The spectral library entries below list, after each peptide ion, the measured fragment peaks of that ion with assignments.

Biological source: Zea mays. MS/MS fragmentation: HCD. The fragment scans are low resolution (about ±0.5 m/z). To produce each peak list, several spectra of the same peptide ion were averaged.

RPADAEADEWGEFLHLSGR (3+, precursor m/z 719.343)
130.24	144	?
133.64	85	?
157.21	63	y1-H2O+
159.16	758	imm W
160.23	62	?
175.21	78	y1+
187.20	137	?
223.25	60	?
232.26	88	y2+
244.20	74	?
245.14	52	?
251.27	117	?
254.27	64	b2+
285.38	364	y5++
316.26	49	?
319.26	355	y3+
320.33	58	?
341.87	112	y6++
356.30	64	b7++
373.24	58	?
398.33	48	?
413.72	64	b8++
415.43	144	y7++ or y4-NH3+
432.39	518	y4+
433.35	93	y4+ 13C
440.36	224	b4+
441.32	51	b4+ 13C
478.48	54	b9++
480.07	53	y8++
508.49	156	y9++
509.37	47	?
511.40	97	b5+
552.41	57	y5-NH3+
569.46	829	y5+
570.42	190	y5+ 13C
571.47	118	?
592.96	97	?
599.81	99	b11++
600.46	77	?
601.59	145	y10++
624.56	93	?
640.45	242	b6+
641.47	74	b6+ 13C
664.54	133	b12++ or y6-H2O+
665.66	62	?
672.83	82	?
673.58	48	?
682.54	418	y6+
683.51	159	y6+ 13C
699.56	86	?
700.41	50	?
711.47	146	b7+
712.44	52	b7+ 13C
713.69	178	parent-H2O+++
728.64	47	?
784.61	103	?
785.59	46	?
808.52	60	b8-H2O+
809.48	75	b8-NH3+
812.55	144	y7-NH3+
813.56	50	y7-NH3+ 13C
826.54	685	b8+
827.51	250	b8+ 13C
828.51	46	?
829.58	451	y7+
830.56	165	y7+ 13C
863.14	84	b15++
927.49	159	?
928.55	77	?
937.53	65	b9-H2O+
938.51	74	b9-NH3+
955.52	999	b9+
956.48	349	b9+ 13C
957.48	70	?
958.57	221	y8+
959.57	87	y8+ 13C
997.71	54	y9-H2O+
998.65	62	y9-NH3+
1015.60	787	y9+
1016.60	343	y9+ 13C
1017.58	75	?
1061.74	70	?
1062.74	81	?
1069.56	148	?
1070.51	51	?
1113.57	53	?
1141.54	124	b10+
1142.54	62	b10+ 13C
1198.60	141	b11+
1199.55	59	b11+ 13C
1201.66	168	y10+
1202.68	100	y10+ 13C
1327.62	300	b12+
1328.60	161	b12+ 13C
1446.71	55	?
1474.71	101	b13+
1475.68	68	b13+ 13C
1559.78	66	?
1587.80	120	b14+
1588.81	84	b14+ 13C
Match probability: 0.99

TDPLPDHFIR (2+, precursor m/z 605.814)
129.43	54	?
136.05	55	?
145.21	24	?
169.23	19	?
171.12	53	?
173.13	14	?
175.14	63	y1+
176.11	13	?
183.19	332	?
184.19	15	?
185.15	12	?
189.13	46	a2+
199.22	12	?
211.19	134	?
212.16	14	?
213.16	23	?
217.13	66	b2+
233.18	31	?
261.19	46	?
285.21	36	?
286.87	33	?
288.24	19	?
296.18	15	?
312.27	10	?
314.22	93	b3+
326.23	17	?
332.31	10	?
344.36	14	?
350.26	18	?
360.29	17	?
361.52	12	?
368.37	10	?
369.26	15	?
383.84	56	?
386.29	103	?
387.27	28	?
392.89	337	y6++
399.32	31	a4+
409.25	12	?
427.30	31	b4+
435.34	30	y3+
449.36	65	y7++
475.36	23	?
476.38	10	?
497.27	14	?
497.97	176	y8++
523.99	20	?
555.48	26	?
562.35	11	?
572.43	303	y4+
573.43	58	y4+ 13C
591.43	17	?
596.76	15	?
610.43	20	?
687.43	49	y5+
688.42	10	y5+ 13C
735.33	13	?
766.49	43	y6-H2O+
767.49	47	y6-NH3+
784.53	999	y6+
785.50	269	y6+ 13C
824.41	25	?
825.38	13	?
850.41	21	?
851.38	14	?
897.58	66	y7+
898.58	20	y7+ 13C
930.57	10	?
994.62	181	y8+
995.63	61	y8+ 13C
Match probability: 0.99

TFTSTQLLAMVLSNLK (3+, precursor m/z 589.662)
129.13	262	y1-H2O+
176.17	84	?
200.14	91	?
203.10	382	?
231.09	167	b2-H2O+ or y4++
260.17	224	y2+
302.10	151	?
401.11	95	?
419.15	108	b4-H2O+
461.20	819	y4+
557.28	101	y5-NH3+
574.31	999	y5+
630.27	179	?
631.24	126	?
648.25	288	b6-H2O+
666.29	242	b6+
673.39	763	y6+
674.34	282	y6+ 13C
715.34	52	?
729.35	67	?
743.32	146	?
744.34	95	?
761.36	316	b7-H2O+
780.35	140	?
804.42	653	y7+
805.46	284	y7+ 13C
874.45	77	b8-H2O+
875.43	851	y8+
876.44	460	y8+ 13C
877.47	151	?
964.41	60	?
988.53	243	y9+
989.51	142	y9+ 13C
990.44	54	?
1101.60	90	y10+
Match probability: 0.98

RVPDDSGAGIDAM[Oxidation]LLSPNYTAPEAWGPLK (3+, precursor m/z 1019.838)
256.23	236	b2+
414.31	415	y4+
462.30	175	?
528.39	133	?
533.39	151	?
542.46	283	b11++
651.54	512	b13++
798.53	229	b8+
807.64	173	?
822.68	99	y15++
826.73	179	?
855.54	239	b9+
897.57	999	y8+
898.58	554	y8+ 13C
899.61	151	?
968.60	620	y9+ or b10+
969.60	388	?
1025.60	127	?
1026.65	127	?
1067.68	110	?
1069.66	444	y10+
1070.66	284	y10+ 13C
1083.58	373	b11+
1084.65	231	b11+ 13C
1110.60	147	?
1223.69	128	?
1232.72	229	y11+
1302.68	207	?
1346.78	126	y12+
1368.79	219	?
1415.74	135	?
1443.81	688	y13+
1444.81	587	y13+ 13C
1527.83	205	b15+
1530.86	411	y14+
1531.86	359	y14+ 13C
1532.84	218	?
1615.85	148	?
Match probability: 0.99